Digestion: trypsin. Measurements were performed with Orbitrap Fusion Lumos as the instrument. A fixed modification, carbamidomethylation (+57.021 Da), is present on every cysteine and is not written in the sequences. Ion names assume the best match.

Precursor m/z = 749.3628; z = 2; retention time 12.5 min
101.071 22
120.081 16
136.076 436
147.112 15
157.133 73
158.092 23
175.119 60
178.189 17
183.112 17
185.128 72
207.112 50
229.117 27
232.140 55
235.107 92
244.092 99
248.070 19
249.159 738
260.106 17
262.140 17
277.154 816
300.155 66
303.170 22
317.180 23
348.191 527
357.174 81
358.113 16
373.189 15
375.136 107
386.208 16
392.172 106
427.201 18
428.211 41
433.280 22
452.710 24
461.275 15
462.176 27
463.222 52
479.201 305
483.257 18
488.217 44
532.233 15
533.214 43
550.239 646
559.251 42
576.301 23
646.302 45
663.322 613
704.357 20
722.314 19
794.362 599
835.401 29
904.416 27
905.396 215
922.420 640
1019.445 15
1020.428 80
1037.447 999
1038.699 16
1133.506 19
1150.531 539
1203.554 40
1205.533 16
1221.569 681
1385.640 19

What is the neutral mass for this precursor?
Mass (neutral) 1496.711 Da, computed as (m/z − 1.00728) × 2.

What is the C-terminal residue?
Arginine [R].

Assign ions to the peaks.
- y9+, 1037.447
- b2+, 277.154
- a2+, 249.159
- y11+, 1221.569
- y5+, 550.239
- y8+, 922.420
- y6+, 663.322
- y7+, 794.362
- y10+, 1150.531
- b3+, 348.191
- imm(Y), 136.076
- y4+, 479.201
- y8-NH3+, 905.396
- y3+, 392.172
- int(DQ), 244.092
- int(YA), 235.107
- int(LDQ), 357.174
- y9-NH3+, 1020.428
- int(AL-CO), 157.133
- int(AL), 185.128
- int(ALD), 300.155
- y1+, 175.119
- y2+, 232.140
- int(YA-CO), 207.112
- y6-NH3+, 646.302
- int(LDQM), 488.217
- y5-NH3+, 533.214
- int(ALDQ), 428.211
- y11-H2O+, 1203.554
- b7+, 835.401
- int(LD), 229.117
- y8-H2O+, 904.416
- y4-NH3+, 462.176
- y8-H2O++, 452.710
- y1-NH3+, 158.092
- b5+, 576.301
- imm(Q), 101.071
- a4+, 433.280
- b6+, 704.357
- y10-NH3+, 1133.506
- int(SC), 248.070
- int(QM), 260.106
- b4+, 461.275
- y9-H2O+, 1019.445
- int(QMI), 373.189
- y5-H2O+, 532.233

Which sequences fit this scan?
{"LYALDQMIASCGR": "99%"}

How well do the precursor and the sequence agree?
The deviation from the calculated m/z of 749.3631 is -0.3 ppm.

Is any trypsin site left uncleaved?
There are none.

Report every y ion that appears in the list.
y1, y2, y3, y4, y5, y6, y7, y8, y9, y10 and y11.

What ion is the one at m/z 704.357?
It is b6+ at m/z 704.357: the first 6 residues (LYALDQ), charge 1+.